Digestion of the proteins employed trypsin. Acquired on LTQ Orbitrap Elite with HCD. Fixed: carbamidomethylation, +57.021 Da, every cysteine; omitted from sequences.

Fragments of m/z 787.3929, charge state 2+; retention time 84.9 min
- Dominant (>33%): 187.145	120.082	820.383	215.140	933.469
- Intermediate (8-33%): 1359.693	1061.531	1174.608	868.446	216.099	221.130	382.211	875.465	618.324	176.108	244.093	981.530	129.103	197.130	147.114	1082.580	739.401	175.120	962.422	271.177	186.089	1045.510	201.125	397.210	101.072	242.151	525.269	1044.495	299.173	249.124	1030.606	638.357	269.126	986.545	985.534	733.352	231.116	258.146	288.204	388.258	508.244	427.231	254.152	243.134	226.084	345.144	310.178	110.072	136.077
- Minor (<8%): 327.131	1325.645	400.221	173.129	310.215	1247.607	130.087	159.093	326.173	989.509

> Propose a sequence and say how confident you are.
FTNETLETIQSYK - very high

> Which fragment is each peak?
101.072 -> immonium Q, 120.082 -> immonium F, 129.103 -> y1-H2O, 130.087 -> y1-NH3, 136.077 -> immonium Y, 147.114 -> y1, 221.130 -> a2, 231.116 -> b2-H2O, 249.124 -> b2, 310.178 -> y2, 327.131 -> internal TNE-H2O, 345.144 -> internal TNE, 397.210 -> y3, 508.244 -> y4-NH3, 525.269 -> y4, 638.357 -> y5, 739.401 -> y6, 868.446 -> y7, 981.530 -> y8, 1082.580 -> y9
Further peaks fit a co-eluting peptide: TIGGALQISDNSELR [z=2] - 175.120 -> y1, 215.140 -> b2, 288.204 -> y2, 400.221 -> b5, 618.324 -> y5, 733.352 -> y6, 820.383 -> y7, 933.469 -> y8, 1061.531 -> y9, 1174.608 -> y10, 1359.693 -> y13